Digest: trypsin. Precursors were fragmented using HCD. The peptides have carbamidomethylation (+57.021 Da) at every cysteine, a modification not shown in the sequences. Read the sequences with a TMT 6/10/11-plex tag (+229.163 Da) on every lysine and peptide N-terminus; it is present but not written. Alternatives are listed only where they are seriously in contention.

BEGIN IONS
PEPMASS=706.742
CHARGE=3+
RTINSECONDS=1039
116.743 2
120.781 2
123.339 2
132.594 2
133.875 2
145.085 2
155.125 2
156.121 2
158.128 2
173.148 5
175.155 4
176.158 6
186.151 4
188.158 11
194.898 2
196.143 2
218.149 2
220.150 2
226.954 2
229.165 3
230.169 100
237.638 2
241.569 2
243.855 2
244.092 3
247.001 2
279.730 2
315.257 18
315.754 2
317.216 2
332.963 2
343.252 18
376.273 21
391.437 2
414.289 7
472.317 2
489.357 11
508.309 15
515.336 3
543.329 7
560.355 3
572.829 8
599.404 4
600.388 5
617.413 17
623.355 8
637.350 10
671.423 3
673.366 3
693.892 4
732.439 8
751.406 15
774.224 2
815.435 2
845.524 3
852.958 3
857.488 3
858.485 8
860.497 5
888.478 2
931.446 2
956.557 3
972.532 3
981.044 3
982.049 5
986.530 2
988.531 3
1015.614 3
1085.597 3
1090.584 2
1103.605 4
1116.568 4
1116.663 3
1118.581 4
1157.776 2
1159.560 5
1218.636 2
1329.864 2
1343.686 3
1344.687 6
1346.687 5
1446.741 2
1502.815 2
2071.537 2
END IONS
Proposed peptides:
1) IAEKDEEIDQLK (prob. 0.50)
2) IAEKDEELDQLK (prob. 0.50)
These differ only by I and L, which have the same mass.
Measured neutral mass: 2117.204 Da
Peak assignments (first sequence):
230.169,whole tag
244.092,int(DQ)
315.257,a1
343.252,b1
376.273,y1
414.289,b2
489.357,y2
508.309,b5++
515.336,a3
543.329,b3
572.829,b6++
599.404,y3-H2O
600.388,y3-NH3
617.413,y3
637.350,b7++
673.366,int(AEKD)
693.892,b8++
732.439,y4
751.406,b9++
815.435,b10++
845.524,y5
888.478,y11++
956.557,y6-H2O
1015.614,b5
1085.597,y7-H2O
1103.605,y7
1218.636,y8